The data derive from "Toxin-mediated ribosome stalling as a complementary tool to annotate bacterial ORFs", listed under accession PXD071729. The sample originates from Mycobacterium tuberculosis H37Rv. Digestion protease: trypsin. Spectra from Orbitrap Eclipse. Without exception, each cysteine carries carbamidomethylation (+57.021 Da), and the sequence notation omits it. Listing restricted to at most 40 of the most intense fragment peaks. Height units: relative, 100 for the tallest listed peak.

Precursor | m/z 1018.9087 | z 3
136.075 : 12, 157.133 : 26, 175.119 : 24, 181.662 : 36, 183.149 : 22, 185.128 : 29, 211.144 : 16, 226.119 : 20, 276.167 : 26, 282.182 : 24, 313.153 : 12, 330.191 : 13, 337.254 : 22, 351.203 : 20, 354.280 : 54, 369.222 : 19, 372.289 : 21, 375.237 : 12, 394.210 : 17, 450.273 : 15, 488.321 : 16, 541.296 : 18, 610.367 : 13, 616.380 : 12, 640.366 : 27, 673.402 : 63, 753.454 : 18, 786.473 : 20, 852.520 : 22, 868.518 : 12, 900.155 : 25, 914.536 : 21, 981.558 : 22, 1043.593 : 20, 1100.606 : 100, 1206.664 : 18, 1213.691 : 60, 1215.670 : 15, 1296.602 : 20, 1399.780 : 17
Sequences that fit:
1. GLGVDVVLVEPQPAPLASVLGEQIGQLVTR, probability 0.99
PTMs: none | Calculated mass: 3053.7125 Da | Error: -2.7 ppm | Share of listed intensity explained: 70% | Bond coverage: 18 of 29 | From protein: Ferredoxin reductase (Rv0688, P95034) | Residues: 175-204
Peak identities:
mz,ion
175.119,y1+
276.167,y2+
375.237,y3+
488.321,y4+
616.380,y5+
673.402,y6+
786.473,y7+
914.536,y8+
1043.593,y9+
1100.606,y10+
1213.691,y11+
1399.780,y13+
541.296,b6+
640.366,b7+
753.454,b8+
852.520,b9+
981.558,b10+
1206.664,b12+
157.133,internal LA-CO
183.149,internal PL-CO
185.128,internal LA
211.144,internal PL
226.119,internal PQ
282.182,internal APL
394.210,internal PQPA
450.273,internal PAPLA